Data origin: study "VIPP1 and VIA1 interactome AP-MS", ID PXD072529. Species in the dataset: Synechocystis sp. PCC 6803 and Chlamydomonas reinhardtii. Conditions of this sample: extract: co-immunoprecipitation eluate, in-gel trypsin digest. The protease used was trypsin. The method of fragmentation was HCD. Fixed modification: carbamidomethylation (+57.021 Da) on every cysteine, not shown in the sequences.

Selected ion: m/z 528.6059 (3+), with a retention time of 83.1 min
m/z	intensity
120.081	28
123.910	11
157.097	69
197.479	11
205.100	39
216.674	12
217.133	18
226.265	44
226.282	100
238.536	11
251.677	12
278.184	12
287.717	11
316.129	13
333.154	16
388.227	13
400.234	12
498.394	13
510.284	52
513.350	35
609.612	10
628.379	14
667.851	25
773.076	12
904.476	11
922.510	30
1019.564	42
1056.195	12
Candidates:
1) TMQGFPFFDKPIR: 90%
Mods: none
Calculated mass: 1582.7966 Da
Mass error: -0.5 ppm
Explained intensity: 43%
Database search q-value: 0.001
Protein: RRM domain-containing protein (CHLRE_13g566700v5, A0A2K3CZB9)
Location: 68-80
Organism: Chlamydomonas reinhardtii
Order not shown by the fragments: T1-F5, K10-R13
What each peak is:
120.081	28	immonium F
123.910	11	?
157.097	69	?
197.479	11	?
205.100	39	a2
216.674	12	?
217.133	18	?
226.265	44	?
226.282	100	?
238.536	11	?
251.677	12	?
278.184	12	?
287.717	11	?
316.129	13	?
333.154	16	a3
388.227	13	y6²⁺
400.234	12	?
498.394	13	?
510.284	52	y8²⁺
513.350	35	y4
609.612	10	?
628.379	14	y5
667.851	25	y11-NH3²⁺
773.076	12	?
904.476	11	?
922.510	30	y7
1019.564	42	y8
1056.195	12	?